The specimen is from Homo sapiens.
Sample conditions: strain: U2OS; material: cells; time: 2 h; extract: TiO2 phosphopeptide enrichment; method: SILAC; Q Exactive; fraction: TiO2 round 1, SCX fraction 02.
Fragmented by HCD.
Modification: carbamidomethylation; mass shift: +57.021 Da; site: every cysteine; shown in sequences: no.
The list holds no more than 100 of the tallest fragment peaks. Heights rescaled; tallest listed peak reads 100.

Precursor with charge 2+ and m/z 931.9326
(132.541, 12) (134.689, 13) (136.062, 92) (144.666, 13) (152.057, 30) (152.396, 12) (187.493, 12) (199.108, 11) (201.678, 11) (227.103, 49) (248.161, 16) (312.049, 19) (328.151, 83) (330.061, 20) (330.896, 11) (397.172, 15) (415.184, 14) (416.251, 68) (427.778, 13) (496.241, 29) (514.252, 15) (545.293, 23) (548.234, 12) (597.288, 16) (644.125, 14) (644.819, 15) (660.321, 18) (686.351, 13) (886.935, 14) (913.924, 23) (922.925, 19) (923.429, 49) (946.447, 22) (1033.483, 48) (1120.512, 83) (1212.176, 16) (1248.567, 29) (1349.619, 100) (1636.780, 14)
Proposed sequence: PETSVTQSSSAQDEPATK [99%]
Elemental formula: C75H123N21O34
Calculated monoisotopic mass: 1861.8541 Da
Precursor error: -1.9 ppm
Bonds covered: 12 of 17
Source protein: Pre-mRNA-splicing factor CWC22 homolog (CWC22, Q9HCG8)
Organism: Homo sapiens
Peak annotations: 199.11 a2, 227.10 b2, 248.16 y2, 328.15 b3, 397.17 b4-H2O, 415.18 b4, 416.25 y4, 496.24 b5-H2O, 514.25 b5, 545.29 y5, 597.29 b6-H2O, 660.32 y6, 922.93 precursor-H2O^2, 923.43 precursor-NH3^2, 946.45 y9, 1033.48 y10, 1120.51 y11, 1248.57 y12, 1349.62 y13, 1636.78 y16